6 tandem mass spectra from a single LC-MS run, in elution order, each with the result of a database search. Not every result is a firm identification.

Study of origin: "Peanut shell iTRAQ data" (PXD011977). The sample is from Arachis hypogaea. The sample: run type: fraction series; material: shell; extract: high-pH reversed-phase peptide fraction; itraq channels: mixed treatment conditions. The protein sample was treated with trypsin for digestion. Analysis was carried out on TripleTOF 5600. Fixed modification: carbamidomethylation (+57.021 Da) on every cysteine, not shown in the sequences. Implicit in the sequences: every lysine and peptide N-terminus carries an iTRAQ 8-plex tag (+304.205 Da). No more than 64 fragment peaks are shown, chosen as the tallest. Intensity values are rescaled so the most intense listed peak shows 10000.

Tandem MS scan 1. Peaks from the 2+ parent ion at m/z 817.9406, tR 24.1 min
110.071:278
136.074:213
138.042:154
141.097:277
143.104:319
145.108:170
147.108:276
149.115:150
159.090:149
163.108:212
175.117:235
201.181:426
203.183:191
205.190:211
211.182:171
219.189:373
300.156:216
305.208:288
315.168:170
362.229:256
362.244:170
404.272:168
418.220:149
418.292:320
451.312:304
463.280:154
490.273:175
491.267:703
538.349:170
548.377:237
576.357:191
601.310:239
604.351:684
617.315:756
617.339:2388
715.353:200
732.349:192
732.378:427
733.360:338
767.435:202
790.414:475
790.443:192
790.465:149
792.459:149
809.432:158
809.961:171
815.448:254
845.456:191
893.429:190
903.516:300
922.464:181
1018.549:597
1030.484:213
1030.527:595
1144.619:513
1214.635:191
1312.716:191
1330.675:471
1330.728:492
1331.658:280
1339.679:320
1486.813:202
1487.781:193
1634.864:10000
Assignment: GQ(deam)IWIN(deam)GQSIGR (tentative) or GQ(deam)IWIN(deam)GQSLGR (tentative)
Fragment matches (best match):
110.071:278 <?>
136.074:213 <?>
138.042:154 <?>
141.097:277 <?>
143.104:319 <?>
145.108:170 <?>
147.108:276 <?>
149.115:150 <?>
159.090:149 <Imm-W>
163.108:212 <?>
175.117:235 <y1>
201.181:426 <?>
203.183:191 <?>
205.190:211 <?>
211.182:171 <?>
219.189:373 <?>
300.156:216 <?>
305.208:288 <?>
315.168:170 <?>
362.229:256 <b1>
362.244:170 <?>
404.272:168 <?>
418.220:149 <?>
418.292:320 <?>
451.312:304 <?>
463.280:154 <a2>
490.273:175 <?>
491.267:703 <b2>
538.349:170 <?>
548.377:237 <?>
576.357:191 <a3>
601.310:239 <?>
604.351:684 <b3>
617.315:756 <?>
617.339:2388 <y6>
715.353:200 <?>
732.349:192 <?>
732.378:427 <y7>
733.360:338 <?>
767.435:202 <?>
790.414:475 <?>
790.443:192 <b4>
790.465:149 <?>
792.459:149 <?>
809.432:158 <p-NH3++>
809.961:171 <?>
815.448:254 <?>
845.456:191 <y8>
893.429:190 <?>
903.516:300 <b5>
922.464:181 <?>
1018.549:597 <b6>
1030.484:213 <?>
1030.527:595 <?>
1144.619:513 <y10>
1214.635:191 <?>
1312.716:191 <?>
1330.675:471 <?>
1330.728:492 <?>
1331.658:280 <?>
1339.679:320 <?>
1486.813:202 <?>
1487.781:193 <?>
1634.864:10000 <?>

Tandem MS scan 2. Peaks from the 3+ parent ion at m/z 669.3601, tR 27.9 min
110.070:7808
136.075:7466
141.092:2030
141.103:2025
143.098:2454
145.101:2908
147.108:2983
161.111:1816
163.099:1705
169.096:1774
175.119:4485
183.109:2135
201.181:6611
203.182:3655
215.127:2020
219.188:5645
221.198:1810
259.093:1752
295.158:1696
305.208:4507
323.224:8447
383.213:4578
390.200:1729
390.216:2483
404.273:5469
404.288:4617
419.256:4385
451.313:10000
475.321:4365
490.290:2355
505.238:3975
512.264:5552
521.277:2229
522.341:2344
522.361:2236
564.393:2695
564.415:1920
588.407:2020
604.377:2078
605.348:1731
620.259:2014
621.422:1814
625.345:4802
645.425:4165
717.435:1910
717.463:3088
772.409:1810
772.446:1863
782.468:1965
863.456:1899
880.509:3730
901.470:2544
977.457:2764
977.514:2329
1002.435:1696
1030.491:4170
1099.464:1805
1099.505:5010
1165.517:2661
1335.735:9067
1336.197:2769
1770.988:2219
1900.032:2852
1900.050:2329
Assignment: unknown

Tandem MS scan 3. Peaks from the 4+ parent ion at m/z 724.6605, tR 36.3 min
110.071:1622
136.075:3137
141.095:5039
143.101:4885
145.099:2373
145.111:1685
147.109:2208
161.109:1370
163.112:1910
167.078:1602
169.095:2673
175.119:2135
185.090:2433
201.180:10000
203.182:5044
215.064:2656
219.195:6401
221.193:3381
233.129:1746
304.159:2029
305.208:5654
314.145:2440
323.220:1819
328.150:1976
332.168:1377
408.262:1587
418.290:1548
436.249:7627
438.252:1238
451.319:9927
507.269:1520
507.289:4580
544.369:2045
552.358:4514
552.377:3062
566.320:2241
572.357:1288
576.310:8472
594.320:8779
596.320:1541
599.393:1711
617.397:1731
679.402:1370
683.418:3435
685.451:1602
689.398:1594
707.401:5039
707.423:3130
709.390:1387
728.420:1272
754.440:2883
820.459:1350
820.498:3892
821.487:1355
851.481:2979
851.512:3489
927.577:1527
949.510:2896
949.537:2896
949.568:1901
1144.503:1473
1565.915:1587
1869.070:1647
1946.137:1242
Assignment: MASILEPSKPSFFPAMTK with an M+1 precursor (confident)
Backbone bonds with an ion: 12 of 17
Residues the ladder does not order: P7-K9, P10-F13
Fragment matches:
110.071:1622 <?>
136.075:3137 <?>
141.095:5039 <?>
143.101:4885 <?>
145.099:2373 <?>
145.111:1685 <?>
147.109:2208 <?>
161.109:1370 <?>
163.112:1910 <?>
167.078:1602 <?>
169.095:2673 <?>
175.119:2135 <?>
185.090:2433 <?>
201.180:10000 <?>
203.182:5044 <?>
215.064:2656 <?>
219.195:6401 <?>
221.193:3381 <?>
233.129:1746 <?>
304.159:2029 <?>
305.208:5654 <?>
314.145:2440 <?>
323.220:1819 <?>
328.150:1976 <?>
332.168:1377 <?>
408.262:1587 <a1>
418.290:1548 <?>
436.249:7627 <b1>
438.252:1238 <?>
451.319:9927 <y1>
507.269:1520 <?>
507.289:4580 <b2>
544.369:2045 <?>
552.358:4514 <y2>
552.377:3062 <?>
566.320:2241 <a3>
572.357:1288 <?>
576.310:8472 <b3-H2O>
594.320:8779 <b3>
596.320:1541 <?>
599.393:1711 <?>
617.397:1731 <?>
679.402:1370 <?>
683.418:3435 <y3>
685.451:1602 <?>
689.398:1594 <b4-H2O>
707.401:5039 <b4>
707.423:3130 <?>
709.390:1387 <?>
728.420:1272 <?>
754.440:2883 <y4>
820.459:1350 <y17+++>
820.498:3892 <b5>
821.487:1355 <?>
851.481:2979 <y5>
851.512:3489 <?>
927.577:1527 <?>
949.510:2896 <?>
949.537:2896 <b6>
949.568:1901 <?>
1144.503:1473 <?>
1565.915:1587 <b9>
1869.070:1647 <?>
1946.137:1242 <y12>

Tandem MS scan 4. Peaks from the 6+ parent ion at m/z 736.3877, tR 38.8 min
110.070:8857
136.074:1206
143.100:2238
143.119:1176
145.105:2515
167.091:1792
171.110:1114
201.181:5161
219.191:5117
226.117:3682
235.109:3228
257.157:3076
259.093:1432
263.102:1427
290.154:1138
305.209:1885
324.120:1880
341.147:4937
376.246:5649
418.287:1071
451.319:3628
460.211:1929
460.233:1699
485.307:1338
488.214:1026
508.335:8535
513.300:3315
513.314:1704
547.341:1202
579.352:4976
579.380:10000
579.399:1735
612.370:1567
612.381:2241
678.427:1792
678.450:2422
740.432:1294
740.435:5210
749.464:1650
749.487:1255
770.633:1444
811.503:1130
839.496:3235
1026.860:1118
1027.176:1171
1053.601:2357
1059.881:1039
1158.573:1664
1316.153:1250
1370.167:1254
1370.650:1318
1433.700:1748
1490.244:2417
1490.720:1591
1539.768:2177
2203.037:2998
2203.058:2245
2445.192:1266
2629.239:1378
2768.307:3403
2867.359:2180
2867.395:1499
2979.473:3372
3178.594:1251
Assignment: AHVQVVDSN(deam)GDRVFDEELQEGHVLVVPQNFAVAGK with an M+1 precursor (leaning) or AHVQVVDSN(deam)GDRVFDEELQEGHVLVVPQN(deam)FAVAGK (doubtful) or AHVQVVDSN(deam)GDRVFDEELQEGHVLVVPQ(deam)NFAVAGK (doubtful)
Fragment matches (best match):
110.070:8857 <Imm-H>
136.074:1206 <?>
143.100:2238 <?>
143.119:1176 <?>
145.105:2515 <?>
167.091:1792 <?>
171.110:1114 <?>
201.181:5161 <?>
219.191:5117 <?>
226.117:3682 <int. PQ>
235.109:3228 <int. FD-CO>
257.157:3076 <b2++>
259.093:1432 <int. EE>
263.102:1427 <int. FD>
290.154:1138 <?>
305.209:1885 <?>
324.120:1880 <?>
341.147:4937 <?>
376.246:5649 <b1>
418.287:1071 <?>
451.319:3628 <y1>
460.211:1929 <?>
460.233:1699 <?>
485.307:1338 <a2>
488.214:1026 <?>
508.335:8535 <y2>
513.300:3315 <?>
513.314:1704 <b2>
547.341:1202 <?>
579.352:4976 <?>
579.380:10000 <y3>
579.399:1735 <?>
612.370:1567 <?>
612.381:2241 <b3>
678.427:1792 <?>
678.450:2422 <y4>
740.432:1294 <?>
740.435:5210 <b4>
749.464:1650 <?>
749.487:1255 <y5>
770.633:1444 <?>
811.503:1130 <?>
839.496:3235 <b5>
1026.860:1118 <b25+++>
1027.176:1171 <?>
1053.601:2357 <b7>
1059.881:1039 <b26+++>
1158.573:1664 <b18++>
1316.153:1250 <?>
1370.167:1254 <?>
1370.650:1318 <?>
1433.700:1748 <b23++>
1490.244:2417 <b24++>
1490.720:1591 <?>
1539.768:2177 <b25++>
2203.037:2998 <?>
2203.058:2245 <b17>
2445.192:1266 <?>
2629.239:1378 <?>
2768.307:3403 <?>
2867.359:2180 <?>
2867.395:1499 <?>
2979.473:3372 <b24>
3178.594:1251 <?>

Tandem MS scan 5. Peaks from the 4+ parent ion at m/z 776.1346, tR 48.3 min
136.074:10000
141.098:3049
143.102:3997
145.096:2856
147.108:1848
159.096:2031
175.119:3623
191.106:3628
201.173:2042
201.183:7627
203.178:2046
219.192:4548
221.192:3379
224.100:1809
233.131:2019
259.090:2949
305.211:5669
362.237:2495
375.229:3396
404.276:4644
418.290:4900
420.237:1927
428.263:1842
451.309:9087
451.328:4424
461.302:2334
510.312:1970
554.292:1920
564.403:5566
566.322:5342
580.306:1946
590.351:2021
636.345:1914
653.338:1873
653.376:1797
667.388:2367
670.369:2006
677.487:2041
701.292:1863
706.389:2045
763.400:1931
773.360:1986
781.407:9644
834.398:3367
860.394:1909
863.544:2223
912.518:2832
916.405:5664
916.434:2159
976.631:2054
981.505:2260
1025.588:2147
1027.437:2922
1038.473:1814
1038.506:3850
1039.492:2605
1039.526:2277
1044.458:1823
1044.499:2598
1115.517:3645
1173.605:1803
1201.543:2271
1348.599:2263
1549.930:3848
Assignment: GFGSQPGSSFSSSVISGLAQGSGEYFTR (fairly confident)
Backbone bonds with an ion: 7 of 27
Residues the ladder does not order: F2-G3, S4-Q5, P6-L18, G21-T27
Fragment matches:
136.074:10000 <Imm-Y>
141.098:3049 <?>
143.102:3997 <?>
145.096:2856 <?>
147.108:1848 <?>
159.096:2031 <?>
175.119:3623 <y1>
191.106:3628 <?>
201.173:2042 <?>
201.183:7627 <?>
203.178:2046 <?>
219.192:4548 <?>
221.192:3379 <?>
224.100:1809 <?>
233.131:2019 <?>
259.090:2949 <?>
305.211:5669 <tag ion>
362.237:2495 <b1>
375.229:3396 <?>
404.276:4644 <?>
418.290:4900 <?>
420.237:1927 <?>
428.263:1842 <?>
451.309:9087 <?>
451.328:4424 <?>
461.302:2334 <?>
510.312:1970 <?>
554.292:1920 <?>
564.403:5566 <?>
566.322:5342 <b3>
580.306:1946 <?>
590.351:2021 <?>
636.345:1914 <?>
653.338:1873 <?>
653.376:1797 <?>
667.388:2367 <?>
670.369:2006 <?>
677.487:2041 <?>
701.292:1863 <?>
706.389:2045 <?>
763.400:1931 <b5-H2O>
773.360:1986 <?>
781.407:9644 <b5>
834.398:3367 <?>
860.394:1909 <?>
863.544:2223 <?>
912.518:2832 <?>
916.405:5664 <y8>
916.434:2159 <?>
976.631:2054 <?>
981.505:2260 <?>
1025.588:2147 <?>
1027.437:2922 <y9-NH3>
1038.473:1814 <?>
1038.506:3850 <?>
1039.492:2605 <?>
1039.526:2277 <?>
1044.458:1823 <y9>
1044.499:2598 <?>
1115.517:3645 <y10>
1173.605:1803 <?>
1201.543:2271 <?>
1348.599:2263 <?>
1549.930:3848 <?>

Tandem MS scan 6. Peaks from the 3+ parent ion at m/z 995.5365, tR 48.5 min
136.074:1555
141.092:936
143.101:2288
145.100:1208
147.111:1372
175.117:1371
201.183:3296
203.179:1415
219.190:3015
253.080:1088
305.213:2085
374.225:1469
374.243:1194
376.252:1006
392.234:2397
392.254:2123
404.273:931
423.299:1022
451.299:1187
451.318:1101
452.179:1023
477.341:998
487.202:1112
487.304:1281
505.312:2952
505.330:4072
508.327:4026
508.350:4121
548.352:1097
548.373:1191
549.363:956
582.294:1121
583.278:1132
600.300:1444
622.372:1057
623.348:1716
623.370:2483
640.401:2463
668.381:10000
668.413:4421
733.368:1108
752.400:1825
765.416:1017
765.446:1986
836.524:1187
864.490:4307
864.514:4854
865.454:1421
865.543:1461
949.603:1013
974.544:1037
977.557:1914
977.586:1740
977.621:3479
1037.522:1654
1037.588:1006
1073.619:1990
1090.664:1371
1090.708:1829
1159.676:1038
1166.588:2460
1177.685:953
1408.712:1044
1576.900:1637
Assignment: SLYPVLLSN(deam)GNLLEEGDLEN(deam)GK (fairly confident) or SLYPVLLSNGN(deam)LLEEGDLEN(deam)GK (doubtful)
Backbone bonds with an ion: 13 of 21
Residues the ladder does not order: S1-L2, S8-L12, L13-E14, G16-L18
Fragment matches (best match):
136.074:1555 <Imm-Y>
141.092:936 <?>
143.101:2288 <?>
145.100:1208 <?>
147.111:1372 <?>
175.117:1371 <?>
201.183:3296 <?>
203.179:1415 <?>
219.190:3015 <?>
253.080:1088 <?>
305.213:2085 <tag ion>
374.225:1469 <?>
374.243:1194 <?>
376.252:1006 <?>
392.234:2397 <?>
392.254:2123 <?>
404.273:931 <?>
423.299:1022 <int. PVLL>
451.299:1187 <?>
451.318:1101 <y1>
452.179:1023 <?>
477.341:998 <a2>
487.202:1112 <?>
487.304:1281 <?>
505.312:2952 <?>
505.330:4072 <b2>
508.327:4026 <?>
508.350:4121 <y2>
548.352:1097 <?>
548.373:1191 <?>
549.363:956 <?>
582.294:1121 <?>
583.278:1132 <?>
600.300:1444 <?>
622.372:1057 <?>
623.348:1716 <?>
623.370:2483 <y3>
640.401:2463 <a3>
668.381:10000 <b3>
668.413:4421 <?>
733.368:1108 <?>
752.400:1825 <y4>
765.416:1017 <?>
765.446:1986 <b4>
836.524:1187 <a5>
864.490:4307 <?>
864.514:4854 <b5>
865.454:1421 <?>
865.543:1461 <?>
949.603:1013 <a6>
974.544:1037 <?>
977.557:1914 <?>
977.586:1740 <b6>
977.621:3479 <?>
1037.522:1654 <y7>
1037.588:1006 <?>
1073.619:1990 <?>
1090.664:1371 <b7>
1090.708:1829 <?>
1159.676:1038 <?>
1166.588:2460 <y8>
1177.685:953 <?>
1408.712:1044 <y10>
1576.900:1637 <b12>